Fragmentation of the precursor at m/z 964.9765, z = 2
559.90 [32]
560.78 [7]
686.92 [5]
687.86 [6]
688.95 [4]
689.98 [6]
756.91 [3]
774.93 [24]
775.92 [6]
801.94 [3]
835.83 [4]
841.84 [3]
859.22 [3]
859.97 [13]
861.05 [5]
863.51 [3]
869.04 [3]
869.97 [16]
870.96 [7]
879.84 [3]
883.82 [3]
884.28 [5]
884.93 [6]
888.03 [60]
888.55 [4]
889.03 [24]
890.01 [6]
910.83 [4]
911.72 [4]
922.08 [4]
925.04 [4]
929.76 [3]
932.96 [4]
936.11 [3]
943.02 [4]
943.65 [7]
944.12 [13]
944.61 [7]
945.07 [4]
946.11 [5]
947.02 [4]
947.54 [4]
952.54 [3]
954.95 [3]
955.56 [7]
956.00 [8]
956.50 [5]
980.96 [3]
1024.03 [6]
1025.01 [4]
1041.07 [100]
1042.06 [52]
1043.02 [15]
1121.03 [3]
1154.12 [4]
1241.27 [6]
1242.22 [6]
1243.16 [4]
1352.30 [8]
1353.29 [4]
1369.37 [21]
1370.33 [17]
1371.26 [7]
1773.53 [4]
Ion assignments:
- y5, 686.92
- y7 +PC(+57.02), 944.12
- y8 +P, 1041.07
- y9 +I, 1154.12
- y10 +S, 1241.27
- y11 +Q, 1369.37
- b3 +(+229.16)-SQD, 559.90
- b4 +Q, 687.86
- b5 +S, 774.93
- b6 +I, 888.03
- y11-17, 1352.30
- b5-18, 756.91
- b6-18, 869.97
- a6, 859.97
- precursor-18^2, 956.00
- b3 isotope, 560.78
- b5 isotope, 775.92
- b6-18 isotope, 870.96
- y8 isotope, 1042.06
- y11-17 isotope, 1353.29
- y11 isotope, 1370.33
Candidate peptides:
1. (+229.16)-SQDQSIPPC(+57.02)PQTWR (moderate, 65%)
Measured neutral mass: 1927.938 Da

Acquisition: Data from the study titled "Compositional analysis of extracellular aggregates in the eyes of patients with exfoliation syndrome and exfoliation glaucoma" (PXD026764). In terms of species, the sample is from Homo sapiens. Lens capsule and aqueous humor from cataract surgery patients with exfoliation syndrome or exfoliation glaucoma were compared with cataract controls using TMT proteomics. The aim was to define the composition of exfoliation material and find biomarkers. Sample details: material: lens capsule; fraction: 21% acetonitrile elution step. Digestion of the proteins employed trypsin. Fragment spectra were generated by CID and measured on Orbitrap Fusion. Expect fragment mass errors of up to 0.5 m/z.